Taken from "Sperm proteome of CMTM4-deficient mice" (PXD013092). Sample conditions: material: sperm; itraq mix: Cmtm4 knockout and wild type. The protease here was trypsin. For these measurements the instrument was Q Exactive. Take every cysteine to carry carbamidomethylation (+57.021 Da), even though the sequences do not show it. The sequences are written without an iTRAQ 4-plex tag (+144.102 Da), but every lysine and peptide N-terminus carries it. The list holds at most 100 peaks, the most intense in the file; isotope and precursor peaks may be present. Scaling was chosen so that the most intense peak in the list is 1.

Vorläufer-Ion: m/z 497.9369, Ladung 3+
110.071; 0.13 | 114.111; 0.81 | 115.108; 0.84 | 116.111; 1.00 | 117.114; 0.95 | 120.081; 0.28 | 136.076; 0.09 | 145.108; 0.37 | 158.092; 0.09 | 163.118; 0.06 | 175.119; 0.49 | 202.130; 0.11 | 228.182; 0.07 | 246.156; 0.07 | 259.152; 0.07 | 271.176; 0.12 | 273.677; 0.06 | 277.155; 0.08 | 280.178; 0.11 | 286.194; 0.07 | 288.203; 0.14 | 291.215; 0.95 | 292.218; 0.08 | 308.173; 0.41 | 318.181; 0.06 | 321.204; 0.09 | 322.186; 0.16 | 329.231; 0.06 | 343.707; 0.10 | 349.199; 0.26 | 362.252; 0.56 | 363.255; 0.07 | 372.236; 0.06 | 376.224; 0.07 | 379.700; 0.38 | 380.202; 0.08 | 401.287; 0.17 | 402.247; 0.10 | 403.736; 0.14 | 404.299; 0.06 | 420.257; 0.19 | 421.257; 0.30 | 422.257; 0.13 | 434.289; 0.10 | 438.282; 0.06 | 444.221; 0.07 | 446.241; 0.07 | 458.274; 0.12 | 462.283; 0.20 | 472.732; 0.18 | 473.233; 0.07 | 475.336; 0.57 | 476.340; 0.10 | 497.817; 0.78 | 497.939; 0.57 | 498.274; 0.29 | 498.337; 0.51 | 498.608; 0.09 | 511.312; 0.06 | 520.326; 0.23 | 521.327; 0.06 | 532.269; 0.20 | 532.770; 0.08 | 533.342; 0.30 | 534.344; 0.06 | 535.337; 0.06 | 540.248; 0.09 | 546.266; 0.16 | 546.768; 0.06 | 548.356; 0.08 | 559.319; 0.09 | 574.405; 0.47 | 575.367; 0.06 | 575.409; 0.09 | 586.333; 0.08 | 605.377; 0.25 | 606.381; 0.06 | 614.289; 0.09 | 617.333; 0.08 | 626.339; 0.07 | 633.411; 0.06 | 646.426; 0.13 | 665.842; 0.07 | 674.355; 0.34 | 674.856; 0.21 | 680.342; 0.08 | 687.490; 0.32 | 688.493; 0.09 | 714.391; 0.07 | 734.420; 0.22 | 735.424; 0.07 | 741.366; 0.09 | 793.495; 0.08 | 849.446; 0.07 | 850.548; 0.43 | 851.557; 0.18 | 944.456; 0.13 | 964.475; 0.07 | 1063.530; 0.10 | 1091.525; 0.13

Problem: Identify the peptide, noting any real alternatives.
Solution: NLRDDEGFIIR (prob. 99%)

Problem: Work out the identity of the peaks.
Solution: 114.111 (reporter ion), 115.108 (reporter ion), 116.111 (reporter ion), 117.114 (reporter ion), 120.081 (immonium F), 145.108 (intact tag), 158.092 (y1-NH3), 175.119 (y1), 259.152 (b1), 271.176 (y2-NH3), 288.203 (y2), 318.181 (int(GFI)), 322.186 (b4^2+), 372.236 (b2), 379.700 (b5^2+), 380.202 (b5^2+ iso1), 401.287 (y3), 444.221 (b6^2+), 472.732 (b7^2+), 473.233 (b7^2+ iso1), 497.939 (p^3+), 498.274 (p^3+ iso1), 498.608 (p^3+ iso2), 511.312 (b3-NH3), 546.266 (b8^2+), 546.768 (b8^2+ iso1), 548.356 (y4), 605.377 (y5), 606.381 (y5 iso1), 617.333 (y10^2+), 626.339 (b4-NH3), 734.420 (y6), 735.424 (y6 iso1), 741.366 (b5-NH3), 849.446 (y7), 944.456 (b7), 964.475 (y8), 1063.530 (a8), 1091.525 (b8)

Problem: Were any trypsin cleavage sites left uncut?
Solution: 1: after R3.

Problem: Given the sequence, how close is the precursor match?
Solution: The mass error is -5.0 ppm, as the calculated m/z is 497.9394.